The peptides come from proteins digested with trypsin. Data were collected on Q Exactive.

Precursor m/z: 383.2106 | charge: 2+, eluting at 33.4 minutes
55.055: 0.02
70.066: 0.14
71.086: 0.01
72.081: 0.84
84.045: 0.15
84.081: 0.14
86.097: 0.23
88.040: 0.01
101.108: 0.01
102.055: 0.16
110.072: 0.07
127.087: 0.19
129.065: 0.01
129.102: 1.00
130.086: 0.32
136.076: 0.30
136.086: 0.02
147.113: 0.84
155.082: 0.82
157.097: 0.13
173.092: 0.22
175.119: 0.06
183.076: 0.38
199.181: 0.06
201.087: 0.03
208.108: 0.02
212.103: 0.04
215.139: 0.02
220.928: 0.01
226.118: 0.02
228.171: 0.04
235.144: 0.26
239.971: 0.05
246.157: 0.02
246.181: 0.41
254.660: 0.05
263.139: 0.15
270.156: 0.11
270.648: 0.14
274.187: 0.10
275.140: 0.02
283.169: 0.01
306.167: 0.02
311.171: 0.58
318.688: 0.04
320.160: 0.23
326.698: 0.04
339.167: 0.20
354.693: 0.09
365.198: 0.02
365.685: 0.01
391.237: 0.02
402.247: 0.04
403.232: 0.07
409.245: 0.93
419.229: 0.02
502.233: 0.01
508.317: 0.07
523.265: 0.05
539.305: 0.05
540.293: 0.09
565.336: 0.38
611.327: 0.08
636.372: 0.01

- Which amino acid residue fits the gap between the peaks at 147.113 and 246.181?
  The difference is 99.068, which corresponds to valine (V), residue mass 99.068.

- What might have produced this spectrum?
  EAGVYVK
P(correct): 0.99

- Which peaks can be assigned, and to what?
  129.102 y1-H2O
409.245 y3
147.113 y1
72.081 Imm-V
246.181 y2
183.076 b2-H2O
565.336 y5
130.086 y1-NH3
136.076 Imm-Y
235.144 int VY-CO
320.160 int GVY
173.092 a2
339.167 b4-H2O
102.055 a1
263.139 int VY
84.045 Imm-E-H2O
84.081 Imm-K-NH3
157.097 int GV
508.317 y4
254.660 y4^2+
318.688 y6^2+
228.171 y2-H2O
201.087 b2
391.237 y3-H2O
419.229 int GVYV
502.233 b5-H2O
636.372 y6
101.108 Imm-K
129.065 int AG
283.169 y5^2+

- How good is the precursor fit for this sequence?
  Error in ppm: -0.3 (calculated m/z 383.2107).

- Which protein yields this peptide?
  Large ribosomal subunit protein uL10 (rplJ, Q9HWC7), residues 47 to 53.

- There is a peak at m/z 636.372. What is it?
  The ion y6 gives the peak at m/z 636.372; it corresponds to the last 6 residues (AGVYVK), charge 1+.

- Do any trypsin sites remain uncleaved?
  Count: 0.